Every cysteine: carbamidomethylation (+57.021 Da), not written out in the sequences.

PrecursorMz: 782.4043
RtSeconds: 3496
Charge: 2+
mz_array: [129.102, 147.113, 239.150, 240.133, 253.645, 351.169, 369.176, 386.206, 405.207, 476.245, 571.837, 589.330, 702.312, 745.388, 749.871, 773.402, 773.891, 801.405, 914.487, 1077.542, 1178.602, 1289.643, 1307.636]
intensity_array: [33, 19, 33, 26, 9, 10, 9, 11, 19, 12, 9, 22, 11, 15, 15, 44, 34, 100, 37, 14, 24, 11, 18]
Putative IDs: {"QKETYLPDLASGNK": "99%"}
Elemental formula: C68H110N18O24
Precursor mass error: +0.0 ppm
Intensity explained: 90%
Bonds covered: 9 of 13
Source protein: FAD dependent acyl-CoA dehydrogenase (BATR1942_14330, A0ABN3ZFG1)
Species: Bacillus atrophaeus
Precursor neutral mass: 1562.794 Da
Order not fixed by the main ion series: Q1-K2, P7-D8, S11-N13
Peaks accounted for: 129.102: y1-H2O, 147.113: y1, 239.150: b2-H2O, 240.133: b2-NH3, 369.176: b3-NH3, 386.206: b3, 405.207: y4, 476.245: y5, 589.330: y6, 745.388: b6-H2O, 773.402: precursor-H2O²⁺, 773.891: precursor-NH3²⁺, 801.405: y8, 914.487: y9, 1077.542: y10, 1178.602: y11, 1289.643: y12-H2O, 1307.636: y12

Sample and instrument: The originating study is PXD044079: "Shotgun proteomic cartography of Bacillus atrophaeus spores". Sample organism: Bacillus atrophaeus ATCC 9372. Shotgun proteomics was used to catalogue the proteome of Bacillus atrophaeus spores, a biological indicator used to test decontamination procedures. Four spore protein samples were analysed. The sample: strain: ATCC 9372; material: spores; extract: SDS-PAGE single band, trypsin digest. The sample was digested using trypsin. The instrument was Q Exactive HF.